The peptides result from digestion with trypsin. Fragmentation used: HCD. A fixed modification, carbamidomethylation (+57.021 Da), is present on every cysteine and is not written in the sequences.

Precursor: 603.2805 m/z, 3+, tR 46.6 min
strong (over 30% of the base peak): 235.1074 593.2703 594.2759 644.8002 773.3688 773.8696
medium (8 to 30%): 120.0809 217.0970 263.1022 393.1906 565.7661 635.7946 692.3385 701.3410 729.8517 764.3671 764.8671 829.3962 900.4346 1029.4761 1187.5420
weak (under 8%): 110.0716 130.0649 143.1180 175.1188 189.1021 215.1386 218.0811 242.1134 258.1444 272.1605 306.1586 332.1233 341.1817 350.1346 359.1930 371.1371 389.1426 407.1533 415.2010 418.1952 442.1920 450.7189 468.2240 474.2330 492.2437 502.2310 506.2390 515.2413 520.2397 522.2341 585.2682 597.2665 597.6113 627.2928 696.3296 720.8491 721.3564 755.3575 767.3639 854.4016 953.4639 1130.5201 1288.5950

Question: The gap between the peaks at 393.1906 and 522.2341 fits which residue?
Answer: The step is 129.0435; glutamate (E) has residue mass 129.0426 and matches it.

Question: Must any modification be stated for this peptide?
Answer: Yes. On the peptide: deamidation on N1.

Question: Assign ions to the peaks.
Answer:
y1 +R: 175.1188
y2 +M: 306.1586
y3 +S: 393.1906
y4 +E: 522.2341
y5 +A: 593.2703
y6 +V: 692.3385
y7 +H: 829.3962
y7²⁺: 415.2010
y8 +A: 900.4346
y8²⁺: 450.7189
y9 +E: 1029.4761
y9²⁺: 515.2413
y10 +T: 1130.5201
y10²⁺: 565.7661
y11 +G: 1187.5420
y11²⁺: 594.2759
y12 +T: 1288.5950
y12²⁺: 644.8002
y13²⁺ +L: 701.3410
y14²⁺ +G: 729.8517
y15²⁺ +S: 773.3688
b2 +N(deam)F: 263.1022
b3 +S: 350.1346
b4 +G: 407.1533
b5 +L: 520.2397
y9-H2O²⁺: 506.2390
y11-H2O²⁺: 585.2682
y12-H2O²⁺: 635.7946
y14-H2O²⁺: 720.8491
y15-H2O²⁺: 764.3671
b3-H2O: 332.1233
b4-H2O: 389.1426
b5-H2O: 502.2310
a2: 235.1074
a5: 492.2437
int(LT): 215.1386
int(SGL): 258.1444
int(GLT): 272.1605
int(SGLT): 359.1930
imm. H: 110.0716
imm. F: 120.0809
y14-H2O²⁺ 13C: 721.3564
y15-H2O²⁺ 13C: 764.8671
y15²⁺ 13C: 773.8696

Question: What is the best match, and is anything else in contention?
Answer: N(deam)FSGLTGTEAHVAESMR
Match confidence: very strong
Other candidates: none

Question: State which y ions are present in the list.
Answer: y1, y2, y3, y4, y5, y6, y7, y8, y9, y10, y11, y12, y13, y14 and y15.

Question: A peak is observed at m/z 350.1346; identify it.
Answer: The peak at m/z 350.1346 is assigned to b3, which represents the first 3 residues (NFS), charge 1+.

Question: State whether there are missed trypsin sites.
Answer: No missed sites.

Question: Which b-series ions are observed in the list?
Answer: b2, b3, b4 and b5.